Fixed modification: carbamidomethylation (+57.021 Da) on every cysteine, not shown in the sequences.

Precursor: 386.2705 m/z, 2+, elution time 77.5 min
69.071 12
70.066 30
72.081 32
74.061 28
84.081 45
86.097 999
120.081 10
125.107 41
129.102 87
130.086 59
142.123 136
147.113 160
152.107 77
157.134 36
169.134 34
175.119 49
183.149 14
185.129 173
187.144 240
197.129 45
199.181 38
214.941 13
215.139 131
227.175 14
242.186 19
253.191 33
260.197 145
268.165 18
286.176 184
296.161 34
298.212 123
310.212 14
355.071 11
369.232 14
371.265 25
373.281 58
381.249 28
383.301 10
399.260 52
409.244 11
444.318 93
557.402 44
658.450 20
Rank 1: LTIALIK
Estimated confidence: high
Mods: none; Intensity explained: 84%; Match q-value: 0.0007; Species: Staphylococcus aureus; Order not fixed by the main ion series: none
Explained peaks: 74.061 (imm(T)) | 84.081 (imm(K-17)) | 86.097 (imm(L/I)) | 129.102 (y1-18) | 130.086 (y1-17) | 147.113 (y1) | 157.134 (int(IA-28)) | 185.129 (int(IA)) | 187.144 (a2) | 197.129 (b2-18) | 199.181 (int(LI-28)) | 215.139 (b2) | 227.175 (int(LI)) | 242.186 (y2-18) | 260.197 (y2) | 268.165 (int(TIA-18)) | 286.176 (int(TIA)) | 298.212 (int(IAL)) | 310.212 (b3-18) | 371.265 (a4) | 373.281 (y3) | 381.249 (b4-18) | 399.260 (b4) | 444.318 (y4) | 557.402 (y5) | 658.450 (y6)

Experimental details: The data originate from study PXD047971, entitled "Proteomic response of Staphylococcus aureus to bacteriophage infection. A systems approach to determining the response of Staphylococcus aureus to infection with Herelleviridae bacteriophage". Organism: Staphylococcus aureus. The sample: strain: SA191REV (sequence type 239); material: cells; medium: LB. enzyme=trypsin. Run on Q Exactive HF.